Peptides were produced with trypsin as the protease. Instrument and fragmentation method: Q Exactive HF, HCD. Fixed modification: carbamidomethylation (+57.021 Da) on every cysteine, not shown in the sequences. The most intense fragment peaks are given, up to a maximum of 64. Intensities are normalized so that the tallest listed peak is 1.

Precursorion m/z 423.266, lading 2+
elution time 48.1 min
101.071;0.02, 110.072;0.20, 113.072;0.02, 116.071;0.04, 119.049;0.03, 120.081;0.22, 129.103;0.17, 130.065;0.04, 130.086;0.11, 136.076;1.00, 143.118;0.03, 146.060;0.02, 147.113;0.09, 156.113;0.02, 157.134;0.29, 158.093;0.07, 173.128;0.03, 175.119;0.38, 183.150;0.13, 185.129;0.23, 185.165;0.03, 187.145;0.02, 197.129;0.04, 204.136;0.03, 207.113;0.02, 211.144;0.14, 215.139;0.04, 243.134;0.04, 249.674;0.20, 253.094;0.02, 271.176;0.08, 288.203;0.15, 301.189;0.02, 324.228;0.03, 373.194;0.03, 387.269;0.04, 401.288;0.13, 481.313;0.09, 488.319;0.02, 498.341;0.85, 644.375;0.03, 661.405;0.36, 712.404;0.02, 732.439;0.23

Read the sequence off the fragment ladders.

A precursor at m/z 423.266 with charge 2+ means a neutral mass of 844.517 Da.

Starting from water plus a proton (19.018), the y series reads from the C-terminus:
y1 175.119: +156.101 = R
y2 288.203: +113.084 = L/I
y3 401.288: +113.085 = L/I
y4 498.341: +97.053 = P
y5 661.405: +163.064 = Y
y6 732.439: +71.034 = A
Going from the last y ion to the whole peptide (MH+): 113.09 = L/I

matched_peptide = LAYPILR; calculated_mass = 844.517 Da. Caveat: nothing in these steps tells L from I.

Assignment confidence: 99%
Interpreted peaks:
immonium Y	136.08
a2	157.13
y1-NH3	158.09
y1	175.12
internal PI-CO	183.15
b2	185.13
internal PI	211.14
y4++	249.67
y2-NH3	271.18
y2	288.20
internal PIL	324.23
y3	401.29
y4-NH3	481.31
y4	498.34
y5-NH3	644.38
y5	661.41
y6	732.44